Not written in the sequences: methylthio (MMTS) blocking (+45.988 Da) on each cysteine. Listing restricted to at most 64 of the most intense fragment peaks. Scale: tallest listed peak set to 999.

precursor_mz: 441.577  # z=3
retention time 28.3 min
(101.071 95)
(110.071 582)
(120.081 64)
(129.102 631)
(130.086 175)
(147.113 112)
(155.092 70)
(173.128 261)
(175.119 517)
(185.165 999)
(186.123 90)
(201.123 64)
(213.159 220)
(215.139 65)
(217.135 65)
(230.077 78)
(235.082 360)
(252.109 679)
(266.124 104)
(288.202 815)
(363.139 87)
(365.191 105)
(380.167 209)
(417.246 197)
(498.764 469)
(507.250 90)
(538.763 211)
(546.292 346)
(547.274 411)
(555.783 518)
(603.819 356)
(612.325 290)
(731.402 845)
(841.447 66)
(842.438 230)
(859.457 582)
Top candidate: VLNHQGKEEIR
ID confidence: 99%
PTMs: none | Molecular formula: C56H95N19O18 | Monoisotopic mass: 1321.7102 Da | Matched intensity: 79% | Cleavages seen: 9 of 10 | Organism: Saccharomyces cerevisiae | Order not fixed by the main ion series: G6-K7
What each peak is: y1 = 175.119, y2 = 288.202, y3 = 417.246, y4 = 546.292, y6 = 731.402, y7 = 859.457, y8²⁺ = 498.764, y9²⁺ = 555.783, y10²⁺ = 612.325, b2 = 213.159, y7-H2O = 841.447, y7-NH3 = 842.438, y9-NH3²⁺ = 547.274, y10-NH3²⁺ = 603.819, a2 = 185.165, internal GK = 186.123, internal NH = 252.109, internal HQ = 266.124, internal LNH = 365.191, internal NHQ = 380.167, Q immonium = 101.071, H immonium = 110.071

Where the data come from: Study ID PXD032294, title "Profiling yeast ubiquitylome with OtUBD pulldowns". The sample was obtained from Saccharomyces cerevisiae. Digestion protease: trypsin. Mass spectrometer: Q Exactive.